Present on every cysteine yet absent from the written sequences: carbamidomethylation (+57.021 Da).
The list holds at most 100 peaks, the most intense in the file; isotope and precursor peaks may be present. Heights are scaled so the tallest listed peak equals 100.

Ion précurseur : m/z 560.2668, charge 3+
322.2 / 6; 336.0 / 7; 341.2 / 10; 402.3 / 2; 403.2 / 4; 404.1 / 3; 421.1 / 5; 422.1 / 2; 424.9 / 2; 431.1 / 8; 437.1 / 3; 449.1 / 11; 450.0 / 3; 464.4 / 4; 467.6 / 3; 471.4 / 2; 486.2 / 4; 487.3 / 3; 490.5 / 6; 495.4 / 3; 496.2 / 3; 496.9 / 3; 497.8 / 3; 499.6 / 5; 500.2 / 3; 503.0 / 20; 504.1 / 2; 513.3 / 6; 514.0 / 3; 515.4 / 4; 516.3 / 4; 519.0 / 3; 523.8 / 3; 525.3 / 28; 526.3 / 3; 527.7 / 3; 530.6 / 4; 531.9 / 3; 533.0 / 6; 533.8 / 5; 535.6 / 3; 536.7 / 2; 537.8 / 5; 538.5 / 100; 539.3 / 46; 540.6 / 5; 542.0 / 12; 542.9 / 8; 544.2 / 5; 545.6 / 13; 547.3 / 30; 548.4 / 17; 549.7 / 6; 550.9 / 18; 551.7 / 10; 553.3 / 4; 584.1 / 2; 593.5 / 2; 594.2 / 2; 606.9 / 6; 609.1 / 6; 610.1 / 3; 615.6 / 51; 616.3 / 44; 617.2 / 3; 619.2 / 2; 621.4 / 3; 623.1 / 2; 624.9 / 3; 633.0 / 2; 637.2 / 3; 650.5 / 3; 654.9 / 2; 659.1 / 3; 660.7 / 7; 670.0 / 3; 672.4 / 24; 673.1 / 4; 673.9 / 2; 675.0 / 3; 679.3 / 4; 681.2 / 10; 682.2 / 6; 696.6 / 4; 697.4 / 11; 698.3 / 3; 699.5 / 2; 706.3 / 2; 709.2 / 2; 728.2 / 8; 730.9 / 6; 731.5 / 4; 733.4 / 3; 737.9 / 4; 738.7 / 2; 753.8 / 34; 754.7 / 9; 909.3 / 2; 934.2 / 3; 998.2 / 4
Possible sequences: {"GDYLPVHDTPFDFR": "high"}
Backbone bonds with an ion: 7 of 13
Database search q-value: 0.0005
Precursor neutral mass: 1677.779 Da
Annotated peaks:
- y2+, 322.2
- b3+, 336.0
- y5++, 341.2
- y3+, 437.1
- y12+++, 503.0
- b10-H2O++, 539.3
- y4+, 584.1
- y10++, 615.6
- y11++, 672.4
- y5+, 681.2
- y5+ 13C, 682.2
- y12++, 753.8

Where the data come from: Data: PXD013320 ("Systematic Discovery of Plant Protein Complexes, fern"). Sample source (organism): Ceratopteris richardii. Sample details: run type: fraction series; material: frond extract; extract: native extract, size exclusion chromatography. Digestion protease: trypsin. Recorded on Orbitrap Fusion. Expect fragment mass errors of up to 0.5 m/z.